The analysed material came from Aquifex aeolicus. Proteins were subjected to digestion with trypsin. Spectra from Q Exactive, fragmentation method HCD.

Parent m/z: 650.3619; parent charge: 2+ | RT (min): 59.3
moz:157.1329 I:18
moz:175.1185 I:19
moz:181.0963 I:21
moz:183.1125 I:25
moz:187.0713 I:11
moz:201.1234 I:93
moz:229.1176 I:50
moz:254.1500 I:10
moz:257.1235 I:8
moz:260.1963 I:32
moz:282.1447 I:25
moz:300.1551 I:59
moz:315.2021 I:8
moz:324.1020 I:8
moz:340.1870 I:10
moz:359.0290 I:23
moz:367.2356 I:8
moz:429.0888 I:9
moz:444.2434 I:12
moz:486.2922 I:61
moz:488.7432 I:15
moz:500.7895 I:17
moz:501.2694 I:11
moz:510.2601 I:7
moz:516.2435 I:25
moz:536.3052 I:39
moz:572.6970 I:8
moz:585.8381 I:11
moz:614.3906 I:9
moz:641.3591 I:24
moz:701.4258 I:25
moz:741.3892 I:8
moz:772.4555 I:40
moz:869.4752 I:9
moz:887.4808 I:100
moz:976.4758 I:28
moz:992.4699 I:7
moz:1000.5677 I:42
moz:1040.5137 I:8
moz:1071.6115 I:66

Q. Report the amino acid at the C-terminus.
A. Lysine, symbol K.

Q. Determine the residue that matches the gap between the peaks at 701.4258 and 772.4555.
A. Delta = 71.0297; match: alanine (A) (residue mass 71.0371).

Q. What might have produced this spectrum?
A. EVALDASKPEIK
Certainty: very high, 99%
Other contenders: none in contention

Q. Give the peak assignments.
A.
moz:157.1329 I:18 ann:?
moz:175.1185 I:19 ann:?
moz:181.0963 I:21 ann:?
moz:183.1125 I:25 ann:?
moz:187.0713 I:11 ann:int. DA
moz:201.1234 I:93 ann:a2
moz:229.1176 I:50 ann:b2
moz:254.1500 I:10 ann:?
moz:257.1235 I:8 ann:?
moz:260.1963 I:32 ann:y2
moz:282.1447 I:25 ann:b3-H2O
moz:300.1551 I:59 ann:b3
moz:315.2021 I:8 ann:?
moz:324.1020 I:8 ann:?
moz:340.1870 I:10 ann:int. PEI
moz:359.0290 I:23 ann:?
moz:367.2356 I:8 ann:?
moz:429.0888 I:9 ann:?
moz:444.2434 I:12 ann:y8++
moz:486.2922 I:61 ann:y4
moz:488.7432 I:15 ann:?
moz:500.7895 I:17 ann:y9++
moz:501.2694 I:11 ann:?
moz:510.2601 I:7 ann:b5-H2O
moz:516.2435 I:25 ann:?
moz:536.3052 I:39 ann:y10++
moz:572.6970 I:8 ann:?
moz:585.8381 I:11 ann:y11++
moz:614.3906 I:9 ann:y5
moz:641.3591 I:24 ann:precursor-H2O++
moz:701.4258 I:25 ann:y6
moz:741.3892 I:8 ann:?
moz:772.4555 I:40 ann:y7
moz:869.4752 I:9 ann:y8-H2O
moz:887.4808 I:100 ann:y8
moz:976.4758 I:28 ann:?
moz:992.4699 I:7 ann:?
moz:1000.5677 I:42 ann:y9
moz:1040.5137 I:8 ann:b10
moz:1071.6115 I:66 ann:y10

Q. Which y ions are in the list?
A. y2, y4, y5, y6, y7, y8, y9, y10 and y11.

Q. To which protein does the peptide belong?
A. Large ribosomal subunit protein uL23 (rplW, O66433), residues 32 to 43.

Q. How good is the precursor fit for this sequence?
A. Calc. m/z 650.3614, error +0.8 ppm.